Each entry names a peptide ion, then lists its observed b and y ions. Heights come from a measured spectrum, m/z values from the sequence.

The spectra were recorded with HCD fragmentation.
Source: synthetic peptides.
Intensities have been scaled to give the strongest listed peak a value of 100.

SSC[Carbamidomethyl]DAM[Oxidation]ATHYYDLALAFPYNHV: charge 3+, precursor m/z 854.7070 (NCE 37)
175.071	12	b2
255.145	65	y2
315.156	10	y5 2+
335.102	1	b3
369.188	37	y3
388.690	2	y6 2+
450.129	7	b4
489.176	1	b9 2+
521.166	6	b5
532.251	13	y4
629.304	100	y5
668.201	2	b6
709.753	15	b12 2+
766.295	3	b13 2+
776.373	29	y6
801.814	1	b14 2+
840.286	2	b8
847.410	15	y7
960.494	7	y8
977.345	6	b9
1031.531	3	y9
1140.408	5	b10
1303.472	3	b11
1418.499	16	b12
1422.705	1	y12
1531.583	3	b13
1602.620	4	b14

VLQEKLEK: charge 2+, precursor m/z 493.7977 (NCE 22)
147.113	19	y1
213.160	60	b2
276.155	6	y2
341.218	12	b3
387.721	51	y6 2+
389.239	7	y3
420.745	1	b7 2+
444.263	77	y7 2+
470.261	7	b4
517.334	11	y4
598.356	3	b5
646.377	30	y5
711.440	5	b6
774.436	100	y6
840.483	18	b7
887.520	10	y7

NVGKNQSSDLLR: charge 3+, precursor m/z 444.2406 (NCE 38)
175.119	73	y1
201.147	1	y3 2+
214.119	11	b2
257.143	1	b5 2+
271.140	5	b3
288.203	38	y2
399.235	2	b4
401.287	100	y3
513.278	1	b5
516.314	58	y4
530.791	4	y9 2+
559.302	7	y10 2+
603.346	83	y5
690.378	70	y6
818.437	33	y7
932.480	59	y8

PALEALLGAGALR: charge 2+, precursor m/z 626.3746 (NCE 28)
169.097	39	b2
175.119	20	y1
282.181	39	b3
411.224	41	b4
416.262	14	y4
482.261	34	b5
544.320	100	y6
595.345	34	b6
657.404	48	y7
708.429	35	b7
770.488	43	y8
841.525	40	y9
970.568	30	y10
1083.652	37	y11

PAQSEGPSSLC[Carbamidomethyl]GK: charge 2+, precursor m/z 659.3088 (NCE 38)
147.113	27	y1
169.097	74	b2
204.134	34	y2
297.156	61	b3
364.165	100	y3
374.687	7	y7 2+
384.188	14	b4
477.249	35	y4
513.230	7	b5
564.281	34	y5
570.252	5	b6
651.313	15	y6
748.366	42	y7
805.387	76	y8
934.430	22	y9
1021.462	47	y10
1149.521	8	y11
1220.558	11	y12

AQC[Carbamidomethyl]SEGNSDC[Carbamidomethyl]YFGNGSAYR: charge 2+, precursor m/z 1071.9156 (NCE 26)
175.119	23	y1
200.103	20	b2
338.182	22	y2
360.134	34	b3
409.219	21	y3
447.166	7	b4
496.251	15	y4
553.273	37	y5
576.208	19	b5
633.230	6	b6
667.316	18	y6
724.337	100	y7
747.273	12	b7
784.315	1	y14 2+
834.305	10	b8
848.836	4	y15 2+
871.406	65	y8
892.352	4	y16 2+
949.332	14	b9
972.368	68	y17 2+
1034.469	30	y9
1036.397	5	y18 2+
1109.362	8	b10
1194.500	27	y10
1272.426	11	b11
1309.527	21	y11
1396.559	25	y12
1419.494	11	b12
1476.516	3	b13
1510.602	10	y13
1567.623	23	y14
1590.558	5	b14
1696.666	5	y15
1783.698	4	y16

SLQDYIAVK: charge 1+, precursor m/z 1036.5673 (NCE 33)
147.113	20	y1
201.123	17	b2
246.181	20	y2
317.218	59	y3
329.182	28	b3
430.302	45	y4
444.209	100	b4
593.366	40	y5
607.272	92	b5
708.393	16	y6
720.356	37	b6
791.393	31	b7
836.451	12	y7
890.462	6	b8
949.535	2	y8

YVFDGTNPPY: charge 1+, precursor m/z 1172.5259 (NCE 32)
182.081	1	y1
263.139	5	b2
279.134	32	y2
376.187	100	y3
410.207	1	b3
490.230	4	y4
525.234	2	b4
582.256	1	b5
683.304	1	b6
797.346	2	b7
894.399	1	b8

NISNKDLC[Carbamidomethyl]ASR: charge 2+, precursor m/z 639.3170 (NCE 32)
175.119	7	y1
228.134	33	b2
262.151	4	y2
315.166	7	b3
333.188	7	y3
425.216	8	y7 2+
429.209	1	b4
482.237	8	y8 2+
493.219	18	y4
508.745	2	b9 2+
525.753	55	y9 2+
557.304	1	b5
582.296	16	y10 2+
606.303	37	y5
672.331	6	b6
721.330	51	y6
785.415	2	b7
849.425	21	y7
945.446	1	b8
963.468	26	y8
1016.483	1	b9
1050.500	100	y9